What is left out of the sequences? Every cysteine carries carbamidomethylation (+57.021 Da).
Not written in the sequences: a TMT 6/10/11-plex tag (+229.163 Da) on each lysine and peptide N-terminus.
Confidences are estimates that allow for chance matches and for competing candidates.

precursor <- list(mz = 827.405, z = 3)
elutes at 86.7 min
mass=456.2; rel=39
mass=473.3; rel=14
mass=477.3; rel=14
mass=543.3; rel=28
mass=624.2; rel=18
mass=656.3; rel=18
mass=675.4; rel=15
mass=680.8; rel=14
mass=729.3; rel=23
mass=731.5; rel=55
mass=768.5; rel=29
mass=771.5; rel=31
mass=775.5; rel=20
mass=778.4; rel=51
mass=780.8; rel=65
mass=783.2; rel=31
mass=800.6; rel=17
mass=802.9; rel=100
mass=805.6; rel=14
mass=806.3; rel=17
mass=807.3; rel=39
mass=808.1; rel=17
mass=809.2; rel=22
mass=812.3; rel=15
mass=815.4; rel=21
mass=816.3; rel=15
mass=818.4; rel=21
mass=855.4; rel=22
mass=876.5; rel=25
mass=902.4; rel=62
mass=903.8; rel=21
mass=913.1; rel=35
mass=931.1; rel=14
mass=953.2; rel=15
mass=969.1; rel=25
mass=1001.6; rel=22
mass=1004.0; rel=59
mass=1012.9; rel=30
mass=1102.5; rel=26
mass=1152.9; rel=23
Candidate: RGS[Phospho]DIDNPTLTVMDISPPSR, low, 50% / RGSDIDNPT[Phospho]LTVMDISPPSR, very low, 20% / RGSDIDNPTLT[Phospho]VMDISPPSR, very low, 15%
The site of the modification is ambiguous.
Organism: Homo sapiens | Neutral mass: 2479.193 Da
Peak assignments, taking the likeliest candidate: 902.4 y8 | 1004.0 b16-H2O++ | 731.5 b11-H2O++ | 456.2 y4 | 913.1 b14++ | 771.5 y7 | 1012.9 b16++ or b17-H3PO4++ | 543.3 y5 | 1102.5 y10 | 855.4 b13++ or b6-H3PO4 | 1001.6 y9 | 656.3 y6 | 806.3 b13-H3PO4++ | 953.2 b6 | 477.3 b6++ | 680.8 b10-H2O++

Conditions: Sample from Homo sapiens. Digestion: trypsin. Fragmentation was carried out by CID, with Orbitrap Fusion Lumos as the instrument. Low-resolution MS/MS; allow 0.5 m/z on fragment masses.